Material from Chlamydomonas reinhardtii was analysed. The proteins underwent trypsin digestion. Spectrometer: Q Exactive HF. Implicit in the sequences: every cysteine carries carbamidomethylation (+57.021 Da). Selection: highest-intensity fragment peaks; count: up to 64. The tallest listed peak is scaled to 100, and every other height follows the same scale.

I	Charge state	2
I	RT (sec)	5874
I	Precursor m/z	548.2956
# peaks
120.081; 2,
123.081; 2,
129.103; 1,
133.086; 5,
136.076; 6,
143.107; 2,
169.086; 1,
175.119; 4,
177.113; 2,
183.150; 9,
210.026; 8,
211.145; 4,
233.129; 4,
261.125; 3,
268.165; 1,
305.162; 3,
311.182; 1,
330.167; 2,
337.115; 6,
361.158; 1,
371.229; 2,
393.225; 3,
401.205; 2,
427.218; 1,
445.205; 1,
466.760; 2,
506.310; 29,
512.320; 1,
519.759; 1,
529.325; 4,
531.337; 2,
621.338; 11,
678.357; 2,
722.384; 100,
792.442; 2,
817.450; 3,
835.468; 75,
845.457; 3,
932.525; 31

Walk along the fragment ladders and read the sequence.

Precursor record: m/z 548.2956 | charge 2+ | neutral mass 1094.577 Da.

The y series is read from the C-terminus and starts from water plus a proton (19.018):
y1 175.119: +156.101 = R
y3 393.225: +218.106 = a gap that fits A + F (order open)
y4 506.310: +113.085 = L/I
y5 621.338: +115.028 = D
y6 722.384: +101.046 = T
y7 835.468: +113.084 = L/I
y8 932.525: +97.057 = P
Remaining mass between the last y ion and MH+: 163.06 = Y

Result: YPLTDL{218.106}R, incomplete where a mass is shown. I and L are not distinguished.

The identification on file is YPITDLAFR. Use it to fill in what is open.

The gap of 218.106 is AF, calculated 218.106.
Total: 1094.576 Da calculated, 1094.577 Da from the precursor.

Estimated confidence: 99%
Assigned peaks: y1 = 175.119, y3 = 393.225, y4 = 506.310, y5 = 621.338, y6 = 722.384, y7 = 835.468, y8 = 932.525, y8^2+ = 466.760, b2 = 261.125, y2-NH3 = 305.162, y7-H2O = 817.450, a2 = 233.129, internal-PI-CO = 183.150, internal-PI = 211.145, internal-ITD = 330.167, internal-TDLA = 401.205, internal-PITD = 427.218, F immonium = 120.081, Y immonium = 136.076